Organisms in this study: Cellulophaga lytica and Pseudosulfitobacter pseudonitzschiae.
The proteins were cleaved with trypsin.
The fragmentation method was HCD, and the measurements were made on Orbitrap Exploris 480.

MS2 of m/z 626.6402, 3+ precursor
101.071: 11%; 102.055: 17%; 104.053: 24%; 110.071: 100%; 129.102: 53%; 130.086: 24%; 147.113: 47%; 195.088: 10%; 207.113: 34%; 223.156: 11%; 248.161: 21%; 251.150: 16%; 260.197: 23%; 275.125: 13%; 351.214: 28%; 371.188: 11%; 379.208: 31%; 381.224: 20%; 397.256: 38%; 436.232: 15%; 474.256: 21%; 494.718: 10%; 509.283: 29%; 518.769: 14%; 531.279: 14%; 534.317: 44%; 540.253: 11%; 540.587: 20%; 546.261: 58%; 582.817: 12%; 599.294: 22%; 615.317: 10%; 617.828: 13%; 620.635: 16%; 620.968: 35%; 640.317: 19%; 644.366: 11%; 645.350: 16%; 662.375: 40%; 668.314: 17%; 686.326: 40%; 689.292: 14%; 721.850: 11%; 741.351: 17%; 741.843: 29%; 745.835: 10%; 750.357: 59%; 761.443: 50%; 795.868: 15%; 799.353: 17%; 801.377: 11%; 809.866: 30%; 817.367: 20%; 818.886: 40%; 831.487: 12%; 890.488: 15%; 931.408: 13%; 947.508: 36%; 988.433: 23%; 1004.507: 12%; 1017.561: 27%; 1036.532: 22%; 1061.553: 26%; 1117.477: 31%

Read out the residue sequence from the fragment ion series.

The precursor appears at m/z 626.6402 with charge 3+; its neutral mass is 1876.899 Da.

y series (read from the C-terminus; start 19.018, water plus a proton):
y1 147.113: +128.095 = K
y2 260.197: +113.084 = L/I
y3 397.256: +137.059 = H
y4 534.317: +137.061 = H
y5 662.375: +128.058 = Q
y6 761.443: +99.068 = V
y7 890.488: +129.045 = E
y8 947.508: +57.020 = G
y9 1061.553: +114.045 = N
Going from the last y ion to the whole peptide (MH+): 816.35 = an unread stretch

In the b series, reading runs from the N-terminus and begins at a proton (1.007):
b(n) 379.208: +378.201 = an unread stretch
b(n) 436.232: +57.024 = G
b(n) 599.294: +163.062 = Y
b(n) 686.326: +87.032 = S
b(n) 817.367: +131.041 = M
b(n) 931.408: +114.041 = N
b(n) 988.433: +57.025 = G
b(n) 1117.477: +129.044 = E

These singly charged ions give only part of the sequence: [378.201 Da]GYSMNGEVQHHLK. L is written for L/I.

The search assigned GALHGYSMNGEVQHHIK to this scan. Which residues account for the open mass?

378.201: GALH, 378.202 by calculation
Total: 1876.900 Da calculated, 1876.899 Da from the precursor.

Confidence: 99%
Fragment annotation: 101.071 a2 | 102.055 E immonium | 104.053 M immonium | 110.071 H immonium | 129.102 y1-H2O | 130.086 y1-NH3 | 147.113 y1 | 195.088 int(HG) | 223.156 int(LH-CO) | 251.150 int(LH) | 260.197 y2 | 275.125 int(HH) | 351.214 a4 | 379.208 b4 | 381.224 y6 2+ | 397.256 y3 | 436.232 b5 | 474.256 y8 2+ | 494.718 b10 2+ | 531.279 y9 2+ | 534.317 y4 | 546.261 y14 3+ | 599.294 b6 | 620.635 parent-H2O 3+ | 620.968 parent-NH3 3+ | 640.317 y11 2+ | 645.350 y5-NH3 | 662.375 y5 | 668.314 b7-H2O | 686.326 b7 | 721.850 y12 2+ | 741.351 y13-H2O 2+ | 741.843 y13-NH3 2+ | 750.357 y13 2+ | 761.443 y6 | 799.353 b8-H2O | 809.866 b15 2+ | 817.367 b8 | 818.886 y14 2+ | 890.488 y7 | 931.408 b9 | 947.508 y8 | 988.433 b10 | 1061.553 y9 | 1117.477 b11